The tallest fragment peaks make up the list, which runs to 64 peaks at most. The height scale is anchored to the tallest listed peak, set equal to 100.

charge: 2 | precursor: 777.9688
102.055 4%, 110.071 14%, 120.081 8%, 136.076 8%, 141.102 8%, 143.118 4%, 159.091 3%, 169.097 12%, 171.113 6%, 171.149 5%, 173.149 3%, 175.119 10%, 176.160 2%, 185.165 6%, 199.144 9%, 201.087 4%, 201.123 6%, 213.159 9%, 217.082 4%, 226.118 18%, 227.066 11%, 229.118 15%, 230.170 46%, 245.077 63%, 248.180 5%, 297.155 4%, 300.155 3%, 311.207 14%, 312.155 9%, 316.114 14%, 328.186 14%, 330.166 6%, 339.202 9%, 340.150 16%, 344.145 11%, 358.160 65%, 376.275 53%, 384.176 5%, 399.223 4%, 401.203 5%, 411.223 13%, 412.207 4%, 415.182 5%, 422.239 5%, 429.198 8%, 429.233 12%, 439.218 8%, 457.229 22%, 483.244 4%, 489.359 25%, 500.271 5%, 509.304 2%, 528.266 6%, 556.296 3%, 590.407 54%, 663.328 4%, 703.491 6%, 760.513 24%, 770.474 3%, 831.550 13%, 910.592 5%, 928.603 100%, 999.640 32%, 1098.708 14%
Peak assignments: a1 = 102.055; int. AP-CO = 141.102; int. VA-CO = 143.118; int. AP = 169.097; int. VA = 171.113; int. VV-CO = 171.149; int. LV-CO = 185.165; int. VV = 199.144; int. DL-CO = 201.123; int. LV = 213.159; a2 = 217.082; int. PAG = 226.118; b2-H2O = 227.066; int. DL = 229.118; cleaved tag = 230.170; b2 = 245.077; int. APAG = 297.155; int. DLV = 328.186; a3 = 330.166; int. VAPA = 339.202; b3-H2O = 340.150; b3 = 358.160; y1 = 376.275; a4 = 429.233; b4-H2O = 439.218; b4 = 457.229; y2 = 489.359; b5 = 556.296; y3 = 590.407; y4 = 703.491; y5 = 760.513; y6 = 831.550; y7-H2O = 910.592; y7 = 928.603; y8 = 999.640; y9 = 1098.708
Shortlist:
#1 EDLVVAPAGITLK[+229.1629] [0.99]
Modified residues: a TMT 6/10/11-plex tag on K13; Formula: C68[13C]4H124N15[15N]O21; Monoisotopic mass: 1553.9231 Da; Precursor mass error: -0.1 ppm; Matched intensity: 80%; Bond coverage: 11 of 12; Protein's organism: Homo sapiens; Observed mass: 1553.923 Da; Order not shown by the fragments: E1-D2

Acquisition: organism=Homo sapiens. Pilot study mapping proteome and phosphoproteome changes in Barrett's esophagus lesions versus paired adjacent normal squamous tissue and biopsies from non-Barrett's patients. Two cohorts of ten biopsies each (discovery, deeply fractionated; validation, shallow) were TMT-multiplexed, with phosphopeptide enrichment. Recorded for this sample: material: esophageal biopsy; multiplexed: Barrett's esophagus, paired adjacent normal and non-Barrett's control biopsies. Cleaved with trypsin. Measured on Q Exactive HF-X. Note that fragments of known charge are reported as if singly charged.